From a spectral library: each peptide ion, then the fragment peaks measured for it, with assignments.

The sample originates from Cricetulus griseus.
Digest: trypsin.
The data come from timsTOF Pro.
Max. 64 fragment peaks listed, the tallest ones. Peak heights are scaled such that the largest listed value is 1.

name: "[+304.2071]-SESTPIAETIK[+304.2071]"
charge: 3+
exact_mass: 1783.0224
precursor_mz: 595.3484
mz: [125.08, 141.07, 145.07, 147.11, 153.08, 173.10, 183.15, 185.10, 187.15, 202.10, 203.10, 219.12, 229.15, 234.11, 239.13, 247.21, 251.25, 255.25, 257.26, 261.27, 265.28, 271.15, 279.12, 283.17, 309.16, 339.17, 361.13, 381.70, 392.24, 433.27, 451.32, 494.27, 521.28, 546.36, 562.31, 564.40, 580.33, 590.30, 608.32, 609.42, 637.34, 647.40, 664.36, 665.35, 665.45, 673.36, 675.40, 679.35, 681.38, 691.36, 708.37, 709.37, 719.41, 734.41, 735.47, 742.41, 744.40, 788.41, 789.44, 794.49, 865.54, 919.51, 960.59, 1295.78]
height: [0.030, 0.029, 0.043, 0.027, 0.077, 0.084, 0.129, 0.020, 0.026, 0.019, 0.034, 0.071, 0.035, 0.021, 0.044, 0.037, 0.865, 1.000, 0.700, 0.736, 0.938, 0.035, 0.047, 0.050, 0.040, 0.024, 0.032, 0.019, 0.042, 0.094, 0.349, 0.035, 0.107, 0.116, 0.034, 0.083, 0.058, 0.118, 0.198, 0.022, 0.022, 0.028, 0.057, 0.030, 0.127, 0.060, 0.082, 0.020, 0.162, 0.292, 0.030, 0.566, 0.020, 0.019, 0.026, 0.025, 0.045, 0.069, 0.094, 0.058, 0.066, 0.068, 0.020, 0.019]
ion: [null, null, null, null, null, null, null, null, null, null, null, null, null, null, null, null, null, null, null, null, null, null, null, null, null, null, null, null, "b1", "y5++", "y1", null, "b2", null, null, "y2", "a3", "b3-H2O", "b3", null, null, null, null, null, "y3", null, null, null, null, "b4-H2O", null, "b4", null, null, null, null, null, "b5-H2O", null, "y4", "y5", "b6", "y6-H2O", null]
Conf.: 0.99

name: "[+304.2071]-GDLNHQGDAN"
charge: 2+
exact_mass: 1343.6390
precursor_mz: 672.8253
mz: [110.07, 122.07, 142.07, 156.08, 190.06, 207.09, 235.08, 239.13, 251.25, 255.25, 257.26, 261.27, 263.28, 267.29, 271.16, 275.14, 281.13, 309.12, 317.15, 323.13, 337.11, 345.11, 349.16, 373.14, 407.23, 429.74, 477.26, 562.35, 589.20, 590.34, 598.79, 607.38, 624.25, 641.26, 648.28, 658.35, 676.39, 686.34, 687.35, 703.38, 704.39, 796.45, 808.37, 811.36, 813.45, 824.43, 841.44, 924.51, 941.52, 969.44, 1009.43, 1026.53, 1124.53, 1141.47, 1143.48, 1166.49, 1170.53, 1172.50, 1186.56, 1188.53, 1212.58, 1310.59, 1327.63, 1344.66]
height: [1.000, 0.046, 0.034, 0.055, 0.074, 0.034, 0.040, 0.026, 0.449, 0.597, 0.602, 0.580, 0.492, 0.506, 0.028, 0.034, 0.059, 0.128, 0.049, 0.035, 0.054, 0.028, 0.030, 0.043, 0.033, 0.105, 0.135, 0.027, 0.032, 0.112, 0.025, 0.028, 0.050, 0.104, 0.025, 0.026, 0.104, 0.025, 0.046, 0.039, 0.689, 0.035, 0.027, 0.033, 0.101, 0.025, 0.188, 0.025, 0.028, 0.107, 0.035, 0.109, 0.129, 0.215, 0.038, 0.038, 0.027, 0.036, 0.044, 0.046, 0.051, 0.075, 0.128, 0.282]
ion: ["imm(H)", null, null, null, null, null, null, null, null, null, null, null, null, null, null, null, null, null, null, null, null, null, null, null, null, null, "b2", "a3", null, "b3", null, null, null, "y6", null, null, "a4", null, null, null, "b4", null, null, null, "a5", "b5-NH3", "b5", null, null, null, null, "b7", "b8-NH3", null, null, null, null, null, null, null, "b9", null, null, null]
Conf.: 0.98

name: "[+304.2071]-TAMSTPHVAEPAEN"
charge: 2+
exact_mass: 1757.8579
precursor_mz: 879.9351
mz: [104.05, 110.07, 141.10, 166.06, 169.10, 171.10, 201.08, 207.12, 253.24, 255.25, 257.26, 259.26, 261.27, 265.28, 317.17, 345.20, 430.20, 529.32, 656.34, 664.84, 666.35, 695.37, 768.43, 778.41, 796.42, 813.41, 858.42, 871.92, 963.46, 1012.49, 1030.54, 1101.61, 1107.62, 1129.59, 1200.64, 1301.68, 1329.68, 1426.75, 1497.76, 1499.76, 1626.80, 1713.86, 1740.84, 1743.83, 1758.86, 1761.89]
height: [0.015, 0.064, 0.018, 0.021, 0.036, 0.017, 0.010, 0.034, 0.108, 0.111, 0.133, 0.191, 0.127, 0.121, 0.011, 0.022, 0.050, 0.010, 0.012, 0.016, 0.012, 0.035, 0.011, 0.012, 0.058, 0.012, 0.013, 0.017, 0.012, 0.017, 0.134, 0.024, 0.011, 0.103, 0.125, 0.050, 0.382, 0.043, 0.051, 0.013, 0.099, 0.012, 0.089, 0.015, 1.000, 0.027]
ion: ["imm(M)", "imm(H)", null, null, null, null, null, null, null, null, null, null, null, null, null, null, "y4", null, "b10-H2O++", null, null, "b4", null, "b5-H2O", "b5", null, null, null, "y9", null, "b7", null, null, "b8", "b9", "a10", "b10", "b11", "b12", null, "b13", null, null, null, "p", null]
Conf.: 0.99

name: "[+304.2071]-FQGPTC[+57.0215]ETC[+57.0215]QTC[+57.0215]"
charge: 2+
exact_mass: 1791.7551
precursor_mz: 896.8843
mz: [116.02, 119.08, 140.07, 145.10, 153.07, 160.04, 171.10, 173.15, 178.07, 179.05, 181.08, 199.10, 239.16, 253.24, 255.25, 259.26, 261.27, 265.28, 269.07, 280.10, 289.10, 321.07, 323.04, 333.16, 372.13, 388.17, 390.14, 408.15, 425.22, 452.28, 453.29, 491.19, 501.18, 533.15, 550.17, 551.15, 568.18, 579.34, 580.34, 593.19, 613.28, 637.36, 652.21, 654.27, 670.30, 684.80, 748.83, 757.34, 835.46, 864.42, 977.49, 995.49, 1124.54, 1126.54, 1197.61, 1208.61, 1225.59, 1485.60, 1554.75, 1596.69, 1614.71, 1757.74, 1774.74, 1791.87]
height: [0.150, 0.360, 0.214, 0.095, 0.156, 0.083, 0.134, 0.074, 0.226, 0.905, 0.149, 0.065, 0.082, 0.664, 1.000, 0.566, 0.718, 0.866, 0.071, 0.090, 0.146, 0.119, 0.282, 0.074, 0.065, 0.208, 0.253, 0.121, 0.098, 0.118, 0.196, 0.081, 0.071, 0.083, 0.074, 0.191, 0.067, 0.069, 0.456, 0.070, 0.095, 0.369, 0.087, 0.063, 0.077, 0.083, 0.063, 0.093, 0.356, 0.086, 0.069, 0.078, 0.305, 0.092, 0.099, 0.089, 0.438, 0.070, 0.234, 0.311, 0.615, 0.202, 0.461, 0.212]
ion: [null, null, null, null, null, null, null, null, null, "y1", null, null, null, null, null, null, null, null, null, "y2", null, null, null, null, null, null, "y3-H2O", "y3", null, "b1", null, "internal TC[+57.0215]QT", null, null, "y4-H2O", "y4-NH3", "y4", null, "b2", null, null, "b3", "y5-NH3", null, null, null, null, null, "b5", null, "b6-H2O", "b6", "b7", null, null, null, "b8", null, null, "b11-H2O", "b11", null, null, null]
Conf.: 0.99

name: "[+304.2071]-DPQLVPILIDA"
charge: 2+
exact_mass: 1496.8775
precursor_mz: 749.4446
mz: [101.07, 115.09, 120.08, 124.04, 169.13, 170.05, 173.05, 183.15, 185.10, 197.12, 199.18, 201.13, 206.09, 211.15, 226.12, 251.25, 255.25, 259.26, 261.19, 263.28, 265.28, 267.67, 277.11, 289.14, 305.21, 311.21, 317.18, 318.17, 323.18, 324.23, 333.17, 373.14, 380.22, 404.29, 409.16, 409.32, 420.24, 422.24, 429.76, 431.24, 437.32, 439.26, 463.26, 517.29, 534.32, 552.34, 617.36, 641.38, 644.37, 645.35, 683.41, 729.41, 730.43, 757.42, 758.44, 811.49, 829.51, 840.48, 856.50, 857.50, 954.56, 1067.64, 1180.72, 1800.95]
height: [0.022, 0.060, 0.032, 0.014, 0.019, 0.014, 0.013, 0.416, 0.025, 0.023, 0.015, 0.015, 0.013, 0.115, 0.022, 0.231, 0.302, 0.304, 0.312, 0.317, 0.389, 0.017, 0.011, 0.012, 0.017, 0.011, 0.016, 0.014, 0.056, 0.107, 0.014, 0.016, 0.011, 0.011, 0.016, 0.012, 0.202, 0.013, 0.017, 0.011, 0.027, 0.016, 0.019, 0.023, 0.055, 0.045, 0.025, 0.038, 0.018, 0.626, 0.035, 0.013, 0.107, 0.011, 0.757, 0.010, 0.076, 0.010, 0.020, 1.000, 0.034, 0.031, 0.019, 0.012]
ion: [null, null, null, null, null, null, null, "internal PI-CO", null, null, null, null, null, "internal PI", "internal PQ", null, null, null, null, null, null, null, null, null, "tag ion", null, null, null, null, null, null, null, null, null, null, null, "b1", null, null, null, null, null, null, "b2", null, "internal PILID", "a3", "y6", null, "b3", null, null, null, null, "b4", null, "a5", "b5-NH3", null, "b5", "b6", "b7", "b8", null]
Conf.: 0.99